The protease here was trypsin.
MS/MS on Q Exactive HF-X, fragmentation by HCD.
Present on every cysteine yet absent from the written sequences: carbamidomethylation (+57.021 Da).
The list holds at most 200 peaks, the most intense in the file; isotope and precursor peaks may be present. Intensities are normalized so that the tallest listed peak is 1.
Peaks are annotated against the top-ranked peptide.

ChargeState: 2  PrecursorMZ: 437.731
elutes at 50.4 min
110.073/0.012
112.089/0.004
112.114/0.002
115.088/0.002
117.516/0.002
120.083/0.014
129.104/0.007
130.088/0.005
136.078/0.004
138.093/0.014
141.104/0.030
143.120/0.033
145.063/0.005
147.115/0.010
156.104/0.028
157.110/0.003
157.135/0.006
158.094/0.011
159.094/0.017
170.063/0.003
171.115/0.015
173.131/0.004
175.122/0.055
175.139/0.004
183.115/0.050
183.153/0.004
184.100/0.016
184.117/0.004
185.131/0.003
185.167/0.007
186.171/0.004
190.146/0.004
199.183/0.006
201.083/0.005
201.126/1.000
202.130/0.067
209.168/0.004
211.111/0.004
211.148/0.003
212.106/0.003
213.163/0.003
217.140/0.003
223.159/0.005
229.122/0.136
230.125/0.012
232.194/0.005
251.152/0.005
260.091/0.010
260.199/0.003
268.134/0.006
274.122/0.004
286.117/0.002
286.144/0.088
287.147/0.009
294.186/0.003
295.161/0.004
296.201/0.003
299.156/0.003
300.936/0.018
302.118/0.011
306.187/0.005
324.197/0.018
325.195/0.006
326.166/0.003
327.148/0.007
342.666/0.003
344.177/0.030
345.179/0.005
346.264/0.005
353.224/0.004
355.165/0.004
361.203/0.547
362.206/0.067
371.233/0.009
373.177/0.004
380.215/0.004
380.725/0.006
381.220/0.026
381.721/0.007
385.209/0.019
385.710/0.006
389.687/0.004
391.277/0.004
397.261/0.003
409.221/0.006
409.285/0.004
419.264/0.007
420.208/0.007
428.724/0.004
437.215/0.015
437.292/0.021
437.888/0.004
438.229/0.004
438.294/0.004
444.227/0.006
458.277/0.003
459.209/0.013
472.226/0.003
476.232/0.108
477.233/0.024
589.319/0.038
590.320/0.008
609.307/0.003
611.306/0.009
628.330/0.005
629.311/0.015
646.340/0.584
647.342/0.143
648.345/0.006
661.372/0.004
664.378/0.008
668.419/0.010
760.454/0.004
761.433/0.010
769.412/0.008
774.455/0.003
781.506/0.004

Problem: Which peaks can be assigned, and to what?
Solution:
175.122 y1
361.203 y2
476.232 y3
589.319 y4
295.161 y4++
646.340 y5
380.215 y6++
229.122 b2
286.144 b3
157.110 y1-H2O
158.094 y1-NH3
344.177 y2-NH3
459.209 y3-NH3
628.330 y5-H2O
629.311 y5-NH3
211.111 b2-H2O
268.134 b3-H2O
381.220 b4-H2O
201.126 a2
428.724 prec-H2O++
143.120 internal LG-CO
171.115 internal LG
274.122 internal DW-CO
302.118 internal DW
472.226 internal GIDW
112.089 imm R-NH3
159.094 imm W
202.130 a2 iso1
230.125 b2 iso1
287.147 b3 iso1
345.179 y2-NH3 iso1
362.206 y2 iso1
477.233 y3 iso1
590.320 y4 iso1
647.342 y5 iso1
648.345 y5 iso2

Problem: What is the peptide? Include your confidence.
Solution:
1. DLGIDWR (99%)

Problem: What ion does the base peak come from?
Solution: Identity of m/z 201.126: a2 - the first 2 residues (DL), charge 1+, minus CO.

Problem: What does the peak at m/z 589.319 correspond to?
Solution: m/z: 589.319 | Ion: y4 | Description: the last 4 residues (IDWR), charge 1+

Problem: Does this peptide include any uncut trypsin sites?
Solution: Zero.